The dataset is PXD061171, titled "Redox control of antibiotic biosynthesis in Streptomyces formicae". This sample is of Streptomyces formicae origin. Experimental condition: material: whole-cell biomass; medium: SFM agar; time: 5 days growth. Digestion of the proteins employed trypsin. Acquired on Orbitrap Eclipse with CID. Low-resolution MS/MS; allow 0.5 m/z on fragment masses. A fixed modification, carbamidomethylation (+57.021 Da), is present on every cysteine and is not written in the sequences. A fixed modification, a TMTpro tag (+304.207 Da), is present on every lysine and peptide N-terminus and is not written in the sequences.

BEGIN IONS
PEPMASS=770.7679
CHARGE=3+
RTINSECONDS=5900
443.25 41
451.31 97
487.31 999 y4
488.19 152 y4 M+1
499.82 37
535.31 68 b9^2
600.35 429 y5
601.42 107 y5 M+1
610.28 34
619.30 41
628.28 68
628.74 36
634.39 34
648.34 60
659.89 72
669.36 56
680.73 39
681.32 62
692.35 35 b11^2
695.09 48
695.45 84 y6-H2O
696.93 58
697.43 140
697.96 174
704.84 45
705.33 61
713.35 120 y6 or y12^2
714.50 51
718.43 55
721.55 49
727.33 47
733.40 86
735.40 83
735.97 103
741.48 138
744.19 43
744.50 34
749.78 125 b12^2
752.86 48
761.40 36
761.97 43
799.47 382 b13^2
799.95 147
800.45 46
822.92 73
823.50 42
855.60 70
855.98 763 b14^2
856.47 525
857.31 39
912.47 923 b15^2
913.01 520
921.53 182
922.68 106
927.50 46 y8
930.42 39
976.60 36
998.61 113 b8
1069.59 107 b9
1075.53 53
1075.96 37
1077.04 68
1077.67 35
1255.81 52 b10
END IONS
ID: AGGPANLIAWQDVLLPQSR
ID confidence: 90%
Close rivals: nothing close
Modifications: only the fixed ones; Molecular formula: C98[13C]7H169N27[15N]2O29; Monoisotopic mass: 2309.2817 Da; Precursor mass error: +0.1 ppm; Share of listed intensity explained: 53%; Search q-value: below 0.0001; Protein: Siderophore biosynthesis non-ribosomal peptide synthetase modules, Bacillibactin synthetase component F (KY5_0656c, A0A291Q2H8); Position in protein: 1702-1720; Species: Streptomyces formicae; Measured neutral mass: 2309.282 Da; Residues whose order the peaks leave open: A1-I8, P16-R19